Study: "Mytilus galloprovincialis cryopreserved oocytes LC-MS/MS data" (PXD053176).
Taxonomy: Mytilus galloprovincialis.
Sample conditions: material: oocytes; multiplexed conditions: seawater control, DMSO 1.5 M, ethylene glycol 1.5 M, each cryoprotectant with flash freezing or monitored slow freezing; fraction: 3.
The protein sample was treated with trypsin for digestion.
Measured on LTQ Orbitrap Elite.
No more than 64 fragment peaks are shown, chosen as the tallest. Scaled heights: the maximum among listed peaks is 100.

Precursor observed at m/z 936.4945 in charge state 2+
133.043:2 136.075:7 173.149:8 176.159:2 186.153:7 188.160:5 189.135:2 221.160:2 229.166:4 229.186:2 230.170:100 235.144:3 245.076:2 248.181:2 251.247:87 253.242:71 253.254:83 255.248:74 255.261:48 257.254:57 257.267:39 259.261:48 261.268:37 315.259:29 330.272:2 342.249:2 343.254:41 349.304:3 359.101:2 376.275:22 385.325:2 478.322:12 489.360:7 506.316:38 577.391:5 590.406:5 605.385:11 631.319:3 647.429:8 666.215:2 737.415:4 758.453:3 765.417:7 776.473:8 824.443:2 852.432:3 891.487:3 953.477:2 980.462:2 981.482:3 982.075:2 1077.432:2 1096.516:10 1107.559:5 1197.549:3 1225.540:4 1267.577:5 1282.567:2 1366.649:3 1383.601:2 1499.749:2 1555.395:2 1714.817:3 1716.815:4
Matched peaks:
* 133.043 = immonium C(cam)
* 136.075 = immonium Y
* 230.170 = intact tag
* 315.259 = a1
* 343.254 = b1
* 376.275 = y1
* 478.322 = a2
* 489.360 = y2
* 506.316 = b2
* 577.391 = a3
* 590.406 = y3
* 605.385 = b3
* 647.429 = y4
* 737.415 = a4
* 758.453 = y5-H2O
* 765.417 = b4
* 776.473 = y5
* 852.432 = b5
* 891.487 = y6
* 981.482 = b6
* 1096.516 = b7
* 1107.559 = y8
* 1225.540 = b8
* 1282.567 = b9
* 1366.649 = y10
Top hit: [TMT6plex]-LYVC[Carbamidomethyl]SEDEGTLK[TMT6plex]
Confidence: 99%
Close rivals: none close
Elemental formula: C76[13C]8H136N16[15N]2O27S
Theoretical neutral mass: 1870.9752 Da
Precursor error: -0.4 ppm
Intensity explained: 35%
Cleavages seen: 11 of 11
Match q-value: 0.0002
Neutral mass: 1870.974 Da